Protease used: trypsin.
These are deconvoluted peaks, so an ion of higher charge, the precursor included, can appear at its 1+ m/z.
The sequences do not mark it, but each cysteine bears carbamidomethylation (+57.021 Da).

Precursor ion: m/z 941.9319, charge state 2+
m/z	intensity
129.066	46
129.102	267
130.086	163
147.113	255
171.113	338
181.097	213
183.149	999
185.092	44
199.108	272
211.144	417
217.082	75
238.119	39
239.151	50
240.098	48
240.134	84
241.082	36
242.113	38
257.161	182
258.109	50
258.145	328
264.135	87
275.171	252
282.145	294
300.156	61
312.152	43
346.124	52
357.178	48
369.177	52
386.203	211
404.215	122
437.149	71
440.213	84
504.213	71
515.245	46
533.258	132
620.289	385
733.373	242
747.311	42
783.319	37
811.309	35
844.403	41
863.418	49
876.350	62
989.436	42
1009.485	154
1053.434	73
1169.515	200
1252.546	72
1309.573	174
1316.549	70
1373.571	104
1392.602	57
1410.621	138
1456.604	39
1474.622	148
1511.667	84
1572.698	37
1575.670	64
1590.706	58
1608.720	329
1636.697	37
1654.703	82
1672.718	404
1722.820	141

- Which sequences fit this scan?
  PLPTTGM[Oxidation]CFELSEEQK
Confidence: near certain

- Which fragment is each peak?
  183.149 a_2 | 211.144 b_2 | 1672.718 y_14 | 620.289 y_5 | 171.113 internal-PT-CO | 1608.720 y_14-CH4SO | 258.145 y_2-NH3 | 282.145 internal-PTT-H2O | 199.108 internal-PT | 129.102 y_1-H2O | 147.113 y_1 | 275.171 y_2 | 733.373 y_6 | 181.097 internal-PT-H2O | 386.203 y_3-H2O | 1169.515 y_9 | 257.161 y_2-H2O | 1309.573 y_11-CH4SO | 130.086 y_1-NH3 | 1009.485 y_8 | 1474.622 y_12 | 1410.621 y_12-CH4SO | 533.258 y_4 | 404.215 y_3 | 1373.571 y_11 | 1511.667 y_13-CH4SO | 1654.703 y_14-H2O | 217.082 internal-SE | 1252.546 y_10-CH4SO | 504.213 internal-PTTGM[Oxidation] | 437.149 internal-CFE | 1316.549 y_10 | 1575.670 y_13 | 300.156 internal-PTT | 346.124 internal-SEE | 258.109 internal-EQ | 240.098 internal-EQ-H2O | 357.178 internal-PTTG | 515.245 y_4-H2O | 844.403 y_7-H2O | 1456.604 y_12-H2O

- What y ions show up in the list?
  y1, y2, y3, y4, y5, y6, y8, y9, y10, y11, y12, y13 and y14.

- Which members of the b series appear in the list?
  b2.